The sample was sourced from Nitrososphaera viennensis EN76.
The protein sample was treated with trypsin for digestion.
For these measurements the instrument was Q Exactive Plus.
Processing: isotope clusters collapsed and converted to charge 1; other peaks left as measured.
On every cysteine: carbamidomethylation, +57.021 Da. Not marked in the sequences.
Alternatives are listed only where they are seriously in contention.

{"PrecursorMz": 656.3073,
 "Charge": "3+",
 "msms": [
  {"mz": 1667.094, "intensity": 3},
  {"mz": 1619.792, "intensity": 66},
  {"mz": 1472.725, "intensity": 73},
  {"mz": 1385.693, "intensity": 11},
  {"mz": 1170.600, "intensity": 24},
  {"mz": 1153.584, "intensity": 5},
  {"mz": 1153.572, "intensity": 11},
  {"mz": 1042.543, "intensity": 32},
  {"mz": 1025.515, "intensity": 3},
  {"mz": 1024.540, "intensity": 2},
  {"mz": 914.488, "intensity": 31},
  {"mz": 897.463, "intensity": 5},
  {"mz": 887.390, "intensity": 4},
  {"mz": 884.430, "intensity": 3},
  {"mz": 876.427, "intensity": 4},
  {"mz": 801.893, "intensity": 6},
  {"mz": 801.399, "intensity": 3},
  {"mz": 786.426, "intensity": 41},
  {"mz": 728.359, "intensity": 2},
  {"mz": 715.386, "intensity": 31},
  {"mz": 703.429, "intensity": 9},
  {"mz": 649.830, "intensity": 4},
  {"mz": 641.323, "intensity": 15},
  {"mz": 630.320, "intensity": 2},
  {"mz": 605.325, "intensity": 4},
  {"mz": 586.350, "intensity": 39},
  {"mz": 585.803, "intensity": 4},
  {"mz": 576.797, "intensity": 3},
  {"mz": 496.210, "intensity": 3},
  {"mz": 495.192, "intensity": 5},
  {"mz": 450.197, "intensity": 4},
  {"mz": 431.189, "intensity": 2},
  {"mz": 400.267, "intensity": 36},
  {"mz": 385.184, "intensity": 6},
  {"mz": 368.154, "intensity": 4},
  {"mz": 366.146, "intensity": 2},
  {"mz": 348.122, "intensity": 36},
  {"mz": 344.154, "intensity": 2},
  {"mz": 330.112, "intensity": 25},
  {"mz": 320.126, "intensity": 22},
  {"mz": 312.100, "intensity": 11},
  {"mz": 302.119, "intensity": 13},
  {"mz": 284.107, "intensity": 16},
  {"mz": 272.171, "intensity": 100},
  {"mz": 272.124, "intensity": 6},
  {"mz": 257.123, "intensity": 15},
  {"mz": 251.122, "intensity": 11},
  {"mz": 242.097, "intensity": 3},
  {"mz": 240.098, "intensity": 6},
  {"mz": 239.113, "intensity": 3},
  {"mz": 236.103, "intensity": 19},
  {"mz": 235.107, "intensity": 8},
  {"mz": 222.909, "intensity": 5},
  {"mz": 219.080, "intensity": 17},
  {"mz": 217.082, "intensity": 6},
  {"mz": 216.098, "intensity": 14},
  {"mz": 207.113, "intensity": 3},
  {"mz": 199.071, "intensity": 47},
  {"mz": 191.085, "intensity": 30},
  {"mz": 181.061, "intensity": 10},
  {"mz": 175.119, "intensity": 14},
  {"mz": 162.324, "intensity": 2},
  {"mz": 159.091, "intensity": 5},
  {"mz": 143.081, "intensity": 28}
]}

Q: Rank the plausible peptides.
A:
- (+42.01)-SSMFSSQQQQAEWKPR (almost certain, 99%)

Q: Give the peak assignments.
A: 175.119 (y1), 272.171 (y2), 400.267 (y3), 586.350 (y4), 715.386 (y5), 786.426 (y6), 914.488 (y7), 1042.543 (y8), 1170.600 (y9), 585.803 (y9++), 649.830 (y10++), 1385.693 (y11), 1472.725 (y12), 1619.792 (y13), 217.082 (b2), 348.122 (b3), 495.192 (b4), 897.463 (y7-NH3), 1024.540 (y8-H2O), 1025.515 (y8-NH3), 1153.572 (y9-NH3), 576.797 (y9-H2O++), 641.323 (y10-NH3++), 728.359 (y12-NH3++), 801.399 (y13-H2O++), 801.893 (y13-NH3++), 199.071 (b2-H2O), 330.112 (b3-H2O), 320.126 (a3), 191.085 (internal-SM-CO), 207.113 (internal-FS-CO), 216.098 (internal-SQ), 219.080 (internal-SM), 235.107 (internal-FS), 257.123 (internal-QQ), 344.154 (internal-SQQ), 366.146 (internal-SMF), 385.184 (internal-QQQ), 431.189 (internal-SSQQ), 450.197 (internal-FSSQ), 159.091 (W immonium)

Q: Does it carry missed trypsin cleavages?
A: None present.

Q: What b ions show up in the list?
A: b2, b3 and b4.